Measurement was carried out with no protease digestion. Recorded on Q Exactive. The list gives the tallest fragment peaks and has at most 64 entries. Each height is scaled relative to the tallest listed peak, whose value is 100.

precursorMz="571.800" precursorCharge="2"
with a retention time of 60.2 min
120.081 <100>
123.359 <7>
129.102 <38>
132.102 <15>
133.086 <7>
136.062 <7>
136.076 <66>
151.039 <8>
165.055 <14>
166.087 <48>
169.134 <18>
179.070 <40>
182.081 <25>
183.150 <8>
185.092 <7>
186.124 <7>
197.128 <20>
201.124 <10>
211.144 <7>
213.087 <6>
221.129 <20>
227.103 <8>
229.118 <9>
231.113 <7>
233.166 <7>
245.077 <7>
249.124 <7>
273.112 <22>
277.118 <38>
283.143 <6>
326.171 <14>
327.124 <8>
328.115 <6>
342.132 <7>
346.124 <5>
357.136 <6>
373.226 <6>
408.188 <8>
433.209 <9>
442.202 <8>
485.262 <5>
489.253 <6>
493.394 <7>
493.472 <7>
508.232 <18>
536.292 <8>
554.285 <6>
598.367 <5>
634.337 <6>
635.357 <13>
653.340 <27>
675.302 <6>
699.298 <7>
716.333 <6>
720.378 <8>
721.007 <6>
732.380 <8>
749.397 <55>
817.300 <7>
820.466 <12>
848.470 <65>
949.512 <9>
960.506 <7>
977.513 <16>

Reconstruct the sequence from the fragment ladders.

A precursor at m/z 571.800 with charge 2+ means a neutral mass of 1141.585 Da.

From the N-terminus, the b series, with one proton (1.007) as its origin:
b? 373.226: +372.219 = a stretch that the mass alone does not identify
b? 536.292: +163.066 = Y
b? 635.357: +99.065 = V
b? 749.397: +114.040 = N
b? 848.470: +99.073 = V
b? 977.513: +129.043 = E
Last b ion to whole peptide (MH+, less water): 147.07 = F

That gives (372.219 Da)YVNVEF; these steps do not settle the rest.

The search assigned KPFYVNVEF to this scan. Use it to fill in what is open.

KPF weighs 372.216, for the gap of 372.219.
Total: 1141.581 Da calculated, 1141.585 Da from the precursor.

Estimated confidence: confident, 99%
Annotation:
120.081,F immonium
136.076,Y immonium
166.087,y1
201.124,int. VE-CO
229.118,int. VE
277.118,y2-H2O
373.226,b3
489.253,b8++
508.232,y4
536.292,b4
635.357,b5
720.378,int. PFYVNV
732.380,b6-NH3
749.397,b6
848.470,b7
949.512,a8
977.513,b8